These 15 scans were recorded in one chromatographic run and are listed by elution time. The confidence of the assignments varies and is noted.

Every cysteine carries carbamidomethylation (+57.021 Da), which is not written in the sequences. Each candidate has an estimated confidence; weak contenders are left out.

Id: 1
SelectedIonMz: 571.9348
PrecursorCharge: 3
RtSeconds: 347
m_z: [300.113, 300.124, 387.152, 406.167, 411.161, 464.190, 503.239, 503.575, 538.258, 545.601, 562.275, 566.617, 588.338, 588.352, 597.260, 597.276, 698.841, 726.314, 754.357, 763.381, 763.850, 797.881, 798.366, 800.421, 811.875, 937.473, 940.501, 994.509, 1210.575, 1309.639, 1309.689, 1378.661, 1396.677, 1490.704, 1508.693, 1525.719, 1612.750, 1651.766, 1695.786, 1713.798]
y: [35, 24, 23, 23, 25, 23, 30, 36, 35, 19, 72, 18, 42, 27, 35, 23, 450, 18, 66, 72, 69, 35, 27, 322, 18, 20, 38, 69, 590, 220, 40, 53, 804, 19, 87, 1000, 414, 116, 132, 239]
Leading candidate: TSESVSEGHPDKVADR 0.99
Modified residues: none
Calculated monoisotopic mass: 1712.7966 Da
Precursor error: -8.2 ppm
Ion assignments:
m/z 800.421: y7
m/z 937.473: y8
m/z 994.509: y9
m/z 562.275: y10++
m/z 1210.575: y11
m/z 1309.639: y12
m/z 1396.677: y13
m/z 698.841: y13++
m/z 1525.719: y14
m/z 1612.750: y15
m/z 538.258: y15+++
m/z 597.276: y11-NH3++
m/z 1378.661: y13-H2O
m/z 1508.693: y14-NH3
m/z 754.357: y14-H2O++
m/z 797.881: y15-H2O++
m/z 798.366: y15-NH3++
m/z 387.152: b4-H2O
m/z 1713.798: p
m/z 411.161: internal SEGH

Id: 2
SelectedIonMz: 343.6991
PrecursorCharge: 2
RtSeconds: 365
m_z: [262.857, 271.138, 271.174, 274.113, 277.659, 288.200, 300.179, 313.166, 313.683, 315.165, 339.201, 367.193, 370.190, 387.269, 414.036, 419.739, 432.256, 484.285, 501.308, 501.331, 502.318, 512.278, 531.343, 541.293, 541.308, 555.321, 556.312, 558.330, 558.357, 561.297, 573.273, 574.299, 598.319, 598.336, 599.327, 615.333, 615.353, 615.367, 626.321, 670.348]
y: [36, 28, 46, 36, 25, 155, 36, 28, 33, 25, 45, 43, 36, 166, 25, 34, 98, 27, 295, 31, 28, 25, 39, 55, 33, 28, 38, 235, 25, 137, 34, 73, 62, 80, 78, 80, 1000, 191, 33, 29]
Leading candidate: AGGNVIR 0.99
Modified residues: none
Calculated monoisotopic mass: 685.3871 Da
Precursor error: -5.1 ppm
Protein: Outer membrane beta-barrel protein (CA606_14560, A0A290N1L4)
Ion assignments:
m/z 288.200: y2
m/z 387.269: y3
m/z 501.308: y4
m/z 558.330: y5
m/z 615.353: y6
m/z 512.278: b6
m/z 271.174: y2-NH3
m/z 484.285: y4-NH3
m/z 541.308: y5-NH3
m/z 598.319: y6-NH3
m/z 271.138: internal GNV

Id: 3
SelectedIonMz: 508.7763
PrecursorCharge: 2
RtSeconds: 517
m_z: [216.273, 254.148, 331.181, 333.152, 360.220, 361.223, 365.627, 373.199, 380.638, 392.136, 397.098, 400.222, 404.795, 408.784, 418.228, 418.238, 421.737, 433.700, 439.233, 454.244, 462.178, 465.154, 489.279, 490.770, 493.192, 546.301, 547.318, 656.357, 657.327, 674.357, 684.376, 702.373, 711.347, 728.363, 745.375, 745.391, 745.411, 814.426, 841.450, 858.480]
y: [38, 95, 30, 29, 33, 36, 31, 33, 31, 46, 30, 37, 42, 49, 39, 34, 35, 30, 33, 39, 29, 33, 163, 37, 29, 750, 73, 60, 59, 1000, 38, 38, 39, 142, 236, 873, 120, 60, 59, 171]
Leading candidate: ASLAQGASGVR 0.99
Modified residues: none
Calculated monoisotopic mass: 1015.5411 Da
Precursor error: -3.0 ppm
Protein: Histidine ammonia-lyase (hutH, P58082)
Ion assignments:
m/z 418.238: y4
m/z 489.279: y5
m/z 546.301: y6
m/z 674.357: y7
m/z 745.391: y8
m/z 373.199: y8++
m/z 858.480: y9
m/z 400.222: y4-H2O
m/z 656.357: y7-H2O
m/z 657.327: y7-NH3
m/z 728.363: y8-NH3
m/z 841.450: y9-NH3
m/z 254.148: b3-H2O

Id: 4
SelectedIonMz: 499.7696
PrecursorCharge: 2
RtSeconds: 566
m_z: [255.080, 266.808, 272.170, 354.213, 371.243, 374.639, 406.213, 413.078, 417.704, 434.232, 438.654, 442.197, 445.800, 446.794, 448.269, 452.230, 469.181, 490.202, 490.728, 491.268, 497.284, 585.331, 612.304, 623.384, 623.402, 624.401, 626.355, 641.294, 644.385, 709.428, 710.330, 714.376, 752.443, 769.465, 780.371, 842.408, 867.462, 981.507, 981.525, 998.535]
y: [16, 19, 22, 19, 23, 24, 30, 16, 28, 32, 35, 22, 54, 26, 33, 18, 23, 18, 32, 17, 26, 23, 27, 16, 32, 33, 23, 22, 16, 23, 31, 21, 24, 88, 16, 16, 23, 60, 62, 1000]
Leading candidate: NDEIRVPR 0.65
Ion assignments:
m/z 272.170: y2
m/z 371.243: y3
m/z 769.465: y6
m/z 354.213: y3-NH3
m/z 623.402: y5-NH3
m/z 752.443: y6-NH3
m/z 867.462: y7-NH3
m/z 434.232: y7-NH3++
m/z 491.268: p-NH3++
m/z 998.535: p

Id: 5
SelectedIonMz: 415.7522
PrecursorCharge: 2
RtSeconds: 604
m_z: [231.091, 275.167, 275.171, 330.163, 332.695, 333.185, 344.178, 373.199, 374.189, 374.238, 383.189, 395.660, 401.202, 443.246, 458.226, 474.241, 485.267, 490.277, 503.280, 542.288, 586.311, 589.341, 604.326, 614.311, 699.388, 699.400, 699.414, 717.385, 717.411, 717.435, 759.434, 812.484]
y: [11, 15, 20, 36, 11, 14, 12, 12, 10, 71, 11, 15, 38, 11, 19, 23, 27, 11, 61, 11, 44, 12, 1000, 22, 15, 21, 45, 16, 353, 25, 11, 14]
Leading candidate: IITEVAGK 0.99
Modified residues: none
Calculated monoisotopic mass: 829.4909 Da
Precursor error: -1.3 ppm
Protein: DNA-directed RNA polymerase subunit beta' (rpoC, Q9AAU1)
Ion assignments:
m/z 275.171: y3
m/z 374.238: y4
m/z 503.280: y5
m/z 604.326: y6
m/z 717.411: y7
m/z 485.267: y5-H2O
m/z 699.400: y7-H2O
m/z 330.163: internal TEV
m/z 344.178: internal ITE
m/z 401.202: internal TEVA
m/z 443.246: internal ITEV

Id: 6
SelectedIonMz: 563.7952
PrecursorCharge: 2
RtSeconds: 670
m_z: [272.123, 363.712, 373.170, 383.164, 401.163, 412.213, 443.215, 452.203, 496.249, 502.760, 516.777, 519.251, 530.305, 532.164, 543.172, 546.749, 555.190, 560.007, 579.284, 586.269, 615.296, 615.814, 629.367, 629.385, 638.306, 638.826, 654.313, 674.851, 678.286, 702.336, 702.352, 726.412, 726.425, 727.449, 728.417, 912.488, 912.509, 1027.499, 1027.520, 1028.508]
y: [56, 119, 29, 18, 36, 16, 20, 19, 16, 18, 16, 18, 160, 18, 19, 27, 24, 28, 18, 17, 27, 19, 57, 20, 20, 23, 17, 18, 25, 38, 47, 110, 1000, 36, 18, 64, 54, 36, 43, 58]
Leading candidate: VDGEPVGAINR 0.99
Modified residues: none
Calculated monoisotopic mass: 1125.5778 Da
Precursor error: -1.8 ppm
Protein: Glutathione synthetase (gshB, Q9ABS9)
Ion assignments:
m/z 530.305: y5
m/z 629.367: y6
m/z 726.425: y7
m/z 363.712: y7++
m/z 912.488: y9
m/z 1027.520: y10
m/z 272.123: b3
m/z 401.163: b4
m/z 654.313: b7
m/z 579.284: b6-H2O
m/z 373.170: a4

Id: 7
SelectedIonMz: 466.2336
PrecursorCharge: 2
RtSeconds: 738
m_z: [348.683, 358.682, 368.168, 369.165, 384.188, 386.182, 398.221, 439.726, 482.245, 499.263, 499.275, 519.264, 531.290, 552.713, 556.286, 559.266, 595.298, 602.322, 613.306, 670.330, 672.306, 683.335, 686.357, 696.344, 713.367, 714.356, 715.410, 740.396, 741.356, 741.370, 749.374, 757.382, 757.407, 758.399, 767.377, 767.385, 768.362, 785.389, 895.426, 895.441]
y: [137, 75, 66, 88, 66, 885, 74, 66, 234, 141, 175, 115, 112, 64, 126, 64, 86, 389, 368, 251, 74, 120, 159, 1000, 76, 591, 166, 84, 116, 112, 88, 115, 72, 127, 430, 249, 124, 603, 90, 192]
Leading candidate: TFHIGGTAQ 0.99
Modified residues: none
Calculated monoisotopic mass: 930.4559 Da
Precursor error: -3.5 ppm
Protein: DNA-directed RNA polymerase subunit beta' (rpoC, Q9AAU1)
Ion assignments:
m/z 683.335: y7
m/z 386.182: b3
m/z 499.263: b4
m/z 556.286: b5
m/z 613.306: b6
m/z 714.356: b7
m/z 785.389: b8
m/z 368.168: b3-H2O
m/z 595.298: b6-H2O
m/z 696.344: b7-H2O
m/z 767.385: b8-H2O
m/z 384.188: b8-H2O++
m/z 686.357: a7

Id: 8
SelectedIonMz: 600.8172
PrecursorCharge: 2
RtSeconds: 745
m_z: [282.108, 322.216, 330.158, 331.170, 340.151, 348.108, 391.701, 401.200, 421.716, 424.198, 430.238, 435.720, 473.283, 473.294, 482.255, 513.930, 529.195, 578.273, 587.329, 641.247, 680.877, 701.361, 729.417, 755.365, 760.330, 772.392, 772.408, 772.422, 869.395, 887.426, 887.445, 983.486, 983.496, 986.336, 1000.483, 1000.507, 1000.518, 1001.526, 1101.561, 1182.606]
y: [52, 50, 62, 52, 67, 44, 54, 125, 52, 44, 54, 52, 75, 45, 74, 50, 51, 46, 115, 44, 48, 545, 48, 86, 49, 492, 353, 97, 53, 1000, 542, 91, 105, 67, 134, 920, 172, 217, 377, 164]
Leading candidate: VTLDANNNIAR 0.99
Modified residues: none
Calculated monoisotopic mass: 1199.6258 Da
Precursor error: -5.0 ppm
Protein: TonB-dependent receptor (CC_3146, Q9A3Q6)
Ion assignments:
m/z 473.283: y4
m/z 587.329: y5
m/z 701.361: y6
m/z 772.408: y7
m/z 887.426: y8
m/z 1000.518: y9
m/z 1101.561: y10
m/z 755.365: y7-NH3
m/z 983.486: y9-NH3
m/z 482.255: b5-H2O
m/z 401.200: internal TLDA
m/z 1001.526: y9 isotope

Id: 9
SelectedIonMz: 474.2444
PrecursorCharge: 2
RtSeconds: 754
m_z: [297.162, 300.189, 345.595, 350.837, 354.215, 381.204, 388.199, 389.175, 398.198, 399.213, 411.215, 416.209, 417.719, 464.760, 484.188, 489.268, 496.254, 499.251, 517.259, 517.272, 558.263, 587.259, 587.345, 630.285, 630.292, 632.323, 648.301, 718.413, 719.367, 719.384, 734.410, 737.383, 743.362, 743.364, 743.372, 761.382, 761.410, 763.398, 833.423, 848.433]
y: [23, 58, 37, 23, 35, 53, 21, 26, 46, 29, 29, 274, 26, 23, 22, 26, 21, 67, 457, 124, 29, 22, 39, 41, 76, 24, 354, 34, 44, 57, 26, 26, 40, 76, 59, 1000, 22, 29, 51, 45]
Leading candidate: SVLMTPDGK 0.99
Modified residues: none
Calculated monoisotopic mass: 946.4794 Da
Precursor error: -5.4 ppm
Protein: Isocitrate dehydrogenase [NADP] (B7Z12_03565, A0A258DDR4)
Ion assignments:
m/z 416.209: y4
m/z 517.259: y5
m/z 648.301: y6
m/z 761.382: y7
m/z 300.189: b3
m/z 398.198: y4-H2O
m/z 499.251: y5-H2O
m/z 630.292: y6-H2O
m/z 743.372: y7-H2O

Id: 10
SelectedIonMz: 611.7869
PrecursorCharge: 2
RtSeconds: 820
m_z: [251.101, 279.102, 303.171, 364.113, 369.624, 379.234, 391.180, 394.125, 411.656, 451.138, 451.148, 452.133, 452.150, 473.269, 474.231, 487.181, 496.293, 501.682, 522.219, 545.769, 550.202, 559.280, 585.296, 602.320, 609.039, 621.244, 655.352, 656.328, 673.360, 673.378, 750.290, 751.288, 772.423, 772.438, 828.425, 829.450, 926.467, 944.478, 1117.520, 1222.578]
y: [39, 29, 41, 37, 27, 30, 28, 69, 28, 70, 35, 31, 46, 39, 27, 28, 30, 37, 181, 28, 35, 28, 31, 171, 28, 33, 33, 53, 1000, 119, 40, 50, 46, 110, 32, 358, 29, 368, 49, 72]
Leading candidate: DYDGVAEVAQR 0.99
Modified residues: none
Calculated monoisotopic mass: 1221.5626 Da
Precursor error: -2.7 ppm
Protein: Serine hydroxymethyltransferase (glyA, Q9A8J6)
Ion assignments:
m/z 602.320: y5
m/z 673.360: y6
m/z 772.438: y7
m/z 829.450: y8
m/z 944.478: y9
m/z 279.102: b2
m/z 394.125: b3
m/z 451.148: b4
m/z 621.244: b6
m/z 750.290: b7
m/z 585.296: y5-NH3
m/z 655.352: y6-H2O
m/z 656.328: y6-NH3
m/z 926.467: y9-H2O
m/z 545.769: y10-NH3++
m/z 251.101: a2

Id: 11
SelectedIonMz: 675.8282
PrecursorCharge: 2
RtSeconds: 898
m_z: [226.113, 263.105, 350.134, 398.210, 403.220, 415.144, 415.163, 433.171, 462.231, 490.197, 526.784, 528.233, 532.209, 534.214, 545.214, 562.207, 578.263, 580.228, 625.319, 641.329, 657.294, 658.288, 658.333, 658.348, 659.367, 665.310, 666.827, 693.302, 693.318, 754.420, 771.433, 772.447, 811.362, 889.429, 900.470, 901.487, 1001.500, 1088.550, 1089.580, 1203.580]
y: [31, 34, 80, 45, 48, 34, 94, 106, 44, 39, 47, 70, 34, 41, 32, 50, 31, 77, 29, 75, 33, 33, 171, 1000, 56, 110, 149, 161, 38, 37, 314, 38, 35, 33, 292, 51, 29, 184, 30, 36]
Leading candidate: FDSTELPVNSNK 0.99
Modified residues: none
Calculated monoisotopic mass: 1349.6463 Da
Precursor error: -3.3 ppm
Protein: Glutamine synthetase (glnA, A0A290MIA0)
Ion assignments:
m/z 462.231: y4
m/z 658.348: y6
m/z 771.433: y7
m/z 900.470: y8
m/z 1088.550: y10
m/z 1203.580: y11
m/z 263.105: b2
m/z 350.134: b3
m/z 580.228: b5
m/z 693.302: b6
m/z 889.429: b8
m/z 641.329: y6-NH3
m/z 754.420: y7-NH3
m/z 433.171: b4-H2O
m/z 562.207: b5-H2O
m/z 665.310: a6
m/z 666.827: p-H2O++

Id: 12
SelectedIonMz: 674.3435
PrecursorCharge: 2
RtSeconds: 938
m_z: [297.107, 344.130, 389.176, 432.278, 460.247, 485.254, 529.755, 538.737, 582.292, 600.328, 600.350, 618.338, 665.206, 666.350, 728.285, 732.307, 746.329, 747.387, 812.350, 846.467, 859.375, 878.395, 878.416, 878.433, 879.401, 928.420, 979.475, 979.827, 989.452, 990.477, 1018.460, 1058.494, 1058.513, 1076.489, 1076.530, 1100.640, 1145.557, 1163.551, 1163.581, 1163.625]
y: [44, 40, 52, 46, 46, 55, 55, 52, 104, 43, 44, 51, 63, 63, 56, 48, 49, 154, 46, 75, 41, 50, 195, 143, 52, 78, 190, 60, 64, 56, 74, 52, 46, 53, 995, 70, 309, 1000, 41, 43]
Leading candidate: ALSPTMEEGTLAK 0.99
Modified residues: none
Calculated monoisotopic mass: 1346.6752 Da
Precursor error: -2.0 ppm
Ion assignments:
m/z 432.278: y4
m/z 618.338: y6
m/z 747.387: y7
m/z 878.433: y8
m/z 979.475: y9
m/z 1076.530: y10
m/z 1163.551: y11
m/z 582.292: y11++
m/z 859.375: b8
m/z 600.328: y6-H2O
m/z 1058.513: y10-H2O
m/z 529.755: y10-H2O++
m/z 1145.557: y11-H2O

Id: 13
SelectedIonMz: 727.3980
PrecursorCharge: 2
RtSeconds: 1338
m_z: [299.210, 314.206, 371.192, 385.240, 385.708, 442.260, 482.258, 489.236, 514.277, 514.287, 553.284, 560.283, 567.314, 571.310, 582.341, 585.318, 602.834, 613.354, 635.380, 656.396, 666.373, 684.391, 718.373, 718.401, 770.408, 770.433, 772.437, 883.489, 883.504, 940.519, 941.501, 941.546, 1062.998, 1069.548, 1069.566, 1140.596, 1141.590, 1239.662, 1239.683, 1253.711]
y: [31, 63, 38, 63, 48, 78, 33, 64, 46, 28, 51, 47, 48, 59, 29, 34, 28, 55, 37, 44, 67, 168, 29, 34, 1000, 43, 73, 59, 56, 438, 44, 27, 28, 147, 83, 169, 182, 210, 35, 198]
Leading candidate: TLVAEGLPLAQADR 0.99
Modified residues: none
Calculated monoisotopic mass: 1452.7936 Da
Precursor error: -8.4 ppm
Protein: Glycine--tRNA ligase beta subunit (glyS, A0A290MJ80)
Ion assignments:
m/z 489.236: y4
m/z 560.283: y5
m/z 770.408: y7
m/z 385.708: y7++
m/z 883.504: y8
m/z 442.260: y8++
m/z 940.519: y9
m/z 1069.566: y10
m/z 1140.596: y11
m/z 1239.662: y12
m/z 314.206: b3
m/z 385.240: b4
m/z 514.287: b5
m/z 571.310: b6
m/z 684.391: b7
m/z 666.373: b7-H2O
m/z 656.396: a7
m/z 718.401: p-H2O++
m/z 371.192: internal AEGL
m/z 1141.590: y11 isotope

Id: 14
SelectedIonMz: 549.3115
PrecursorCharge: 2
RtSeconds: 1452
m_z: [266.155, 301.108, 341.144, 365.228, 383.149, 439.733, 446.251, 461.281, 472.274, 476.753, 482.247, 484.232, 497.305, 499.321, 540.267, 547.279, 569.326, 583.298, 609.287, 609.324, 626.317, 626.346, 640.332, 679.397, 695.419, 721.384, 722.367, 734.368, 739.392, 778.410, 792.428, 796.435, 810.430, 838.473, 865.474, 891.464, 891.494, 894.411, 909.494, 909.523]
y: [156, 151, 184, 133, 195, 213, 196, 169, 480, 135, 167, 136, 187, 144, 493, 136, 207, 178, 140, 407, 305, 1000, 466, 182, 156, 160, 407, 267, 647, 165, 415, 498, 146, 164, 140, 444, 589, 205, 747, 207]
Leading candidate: GIVLNEPSVVA 0.80
Ion assignments:
m/z 472.274: y5
m/z 497.305: b5
m/z 626.346: b6
m/z 810.430: b8
m/z 909.494: b9
m/z 609.324: b6-NH3
m/z 891.494: b9-H2O
m/z 341.144: internal NEP

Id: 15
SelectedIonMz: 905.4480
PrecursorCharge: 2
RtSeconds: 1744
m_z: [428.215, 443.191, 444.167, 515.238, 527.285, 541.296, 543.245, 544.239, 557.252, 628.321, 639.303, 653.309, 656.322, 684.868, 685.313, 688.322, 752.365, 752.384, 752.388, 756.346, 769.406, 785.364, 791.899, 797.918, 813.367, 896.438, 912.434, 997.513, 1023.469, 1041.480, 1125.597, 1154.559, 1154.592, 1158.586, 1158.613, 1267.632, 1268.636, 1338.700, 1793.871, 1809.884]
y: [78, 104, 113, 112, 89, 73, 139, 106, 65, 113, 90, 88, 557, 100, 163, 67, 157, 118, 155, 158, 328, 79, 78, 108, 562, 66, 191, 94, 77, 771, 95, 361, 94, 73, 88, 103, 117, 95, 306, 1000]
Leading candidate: VEENALIEVGAELTADH 0.99
Modified residues: none
Calculated monoisotopic mass: 1808.8792 Da
Precursor error: +1.2 ppm
Protein: Large ribosomal subunit protein uL3 (rplC, Q9A8V3)
Ion assignments:
m/z 443.191: y4
m/z 685.313: y6
m/z 756.346: y7
m/z 813.367: y8
m/z 912.434: y9
m/z 1041.480: y10
m/z 1154.559: y11
m/z 1267.632: y12
m/z 1338.700: y13
m/z 543.245: b5
m/z 656.322: b6
m/z 769.406: b7
m/z 997.513: b9
m/z 1125.597: b11
m/z 1023.469: y10-H2O
m/z 639.303: b6-NH3
m/z 752.384: b7-NH3
m/z 896.438: p-H2O++
m/z 1809.884: p
m/z 428.215: internal ENAL
m/z 444.167: internal EENA
m/z 1268.636: y12 isotope

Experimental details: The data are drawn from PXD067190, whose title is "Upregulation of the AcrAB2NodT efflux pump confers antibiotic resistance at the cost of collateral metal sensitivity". The sample analysed here came from Caulobacter vibrioides. Sample conditions: material: whole cells (total protein fraction). enzyme=trypsin. The data come from timsTOF Pro.